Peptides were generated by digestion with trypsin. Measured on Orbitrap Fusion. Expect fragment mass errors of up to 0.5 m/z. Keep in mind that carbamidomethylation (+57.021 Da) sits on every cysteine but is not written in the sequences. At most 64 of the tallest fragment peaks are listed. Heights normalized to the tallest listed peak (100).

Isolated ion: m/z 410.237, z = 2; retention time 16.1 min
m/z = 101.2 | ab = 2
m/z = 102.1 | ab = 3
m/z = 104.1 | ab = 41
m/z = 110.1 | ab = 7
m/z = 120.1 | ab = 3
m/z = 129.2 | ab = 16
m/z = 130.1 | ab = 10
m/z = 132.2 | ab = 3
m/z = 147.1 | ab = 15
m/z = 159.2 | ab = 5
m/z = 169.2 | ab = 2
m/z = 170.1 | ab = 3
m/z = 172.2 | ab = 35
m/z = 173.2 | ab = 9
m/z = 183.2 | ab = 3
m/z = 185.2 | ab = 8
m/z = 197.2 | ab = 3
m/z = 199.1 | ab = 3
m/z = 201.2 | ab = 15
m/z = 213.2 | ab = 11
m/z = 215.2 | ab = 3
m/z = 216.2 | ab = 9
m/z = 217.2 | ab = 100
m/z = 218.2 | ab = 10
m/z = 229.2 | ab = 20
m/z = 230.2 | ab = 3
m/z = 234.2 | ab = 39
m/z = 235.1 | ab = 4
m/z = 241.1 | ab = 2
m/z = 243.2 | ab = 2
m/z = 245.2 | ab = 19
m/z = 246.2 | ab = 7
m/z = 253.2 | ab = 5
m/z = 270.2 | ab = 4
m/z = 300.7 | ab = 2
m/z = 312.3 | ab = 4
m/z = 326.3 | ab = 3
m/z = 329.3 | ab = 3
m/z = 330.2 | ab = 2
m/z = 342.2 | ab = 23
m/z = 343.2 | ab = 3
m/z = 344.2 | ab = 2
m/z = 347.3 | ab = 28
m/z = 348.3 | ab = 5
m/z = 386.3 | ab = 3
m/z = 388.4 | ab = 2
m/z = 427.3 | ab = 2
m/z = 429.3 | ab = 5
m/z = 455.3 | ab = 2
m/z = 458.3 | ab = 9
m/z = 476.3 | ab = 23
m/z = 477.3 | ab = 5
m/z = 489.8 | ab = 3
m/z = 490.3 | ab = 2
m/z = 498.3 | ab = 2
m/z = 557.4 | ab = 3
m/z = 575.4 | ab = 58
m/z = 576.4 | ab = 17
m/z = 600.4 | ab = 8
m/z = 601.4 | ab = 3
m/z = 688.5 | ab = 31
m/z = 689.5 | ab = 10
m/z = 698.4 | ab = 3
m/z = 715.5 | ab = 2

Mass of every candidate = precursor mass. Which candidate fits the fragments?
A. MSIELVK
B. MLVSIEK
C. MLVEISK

It is C, MLVEISK. How many b and y ions match? 5 for A, 6 for B and 8 for C.

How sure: firm, 99%
Interpreted peaks:
217.2: a2
575.4: y5
234.2: y2
688.5: y6
347.3: y3
476.3: y4
245.2: b2
576.4: y5 13C
129.2: y1-H2O
147.1: y1
689.5: y6 13C
216.2: y2-H2O
458.3: y4-H2O
477.3: y4 13C
329.3: y3-H2O
557.4: y5-H2O
326.3: b3-H2O
455.3: b4-H2O